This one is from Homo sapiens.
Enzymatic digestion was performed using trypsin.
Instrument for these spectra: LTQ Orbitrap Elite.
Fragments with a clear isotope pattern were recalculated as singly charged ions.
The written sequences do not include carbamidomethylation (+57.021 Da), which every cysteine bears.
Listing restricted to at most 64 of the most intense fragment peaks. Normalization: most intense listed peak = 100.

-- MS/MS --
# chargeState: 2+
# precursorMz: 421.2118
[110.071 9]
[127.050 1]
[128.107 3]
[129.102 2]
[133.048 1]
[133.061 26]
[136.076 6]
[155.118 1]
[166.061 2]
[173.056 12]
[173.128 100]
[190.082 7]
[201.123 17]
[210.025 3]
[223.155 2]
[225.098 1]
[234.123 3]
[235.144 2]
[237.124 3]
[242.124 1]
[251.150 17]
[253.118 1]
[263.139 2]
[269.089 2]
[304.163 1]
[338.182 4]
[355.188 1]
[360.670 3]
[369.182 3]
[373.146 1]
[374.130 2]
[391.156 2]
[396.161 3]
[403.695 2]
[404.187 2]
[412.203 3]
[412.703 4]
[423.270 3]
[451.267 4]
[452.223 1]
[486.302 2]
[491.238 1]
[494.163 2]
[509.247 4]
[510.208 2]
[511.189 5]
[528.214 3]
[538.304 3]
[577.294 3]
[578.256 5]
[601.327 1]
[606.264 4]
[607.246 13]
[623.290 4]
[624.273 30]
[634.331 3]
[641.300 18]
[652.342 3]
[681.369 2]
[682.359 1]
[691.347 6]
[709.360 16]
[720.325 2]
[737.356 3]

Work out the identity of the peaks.
y1+ +N at 133.061; y2+ +G at 190.082; y4+ +SN at 391.156; y5+ +H at 528.214; y6+ +L at 641.300; b2+ +SL at 201.123; b4+ +LH at 451.267; b5+ +S at 538.304; b6+ +N at 652.342; b7+ +G at 709.360; b7++ at 355.188; y2-NH3+ at 173.056; y4-H2O+ at 373.146; y4-NH3+ at 374.130; y5-H2O+ at 510.208; y5-NH3+ at 511.189; y6-H2O+ at 623.290; y6-NH3+ at 624.273; y7-NH3+ at 737.356; y7-NH3++ at 369.182; b6-H2O+ at 634.331; b7-H2O+ at 691.347; a2+ at 173.128; a4+ at 423.270; a7+ at 681.369; parent-H2O++ at 412.203; parent-NH3++ at 412.703; LH-CO internal at 223.155; HS internal at 225.098; LH internal at 251.150; LHS internal at 338.182; HSNG internal at 396.161; LHSN internal at 452.223; immonium H at 110.071

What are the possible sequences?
{"SLLHSNGN": "secure"}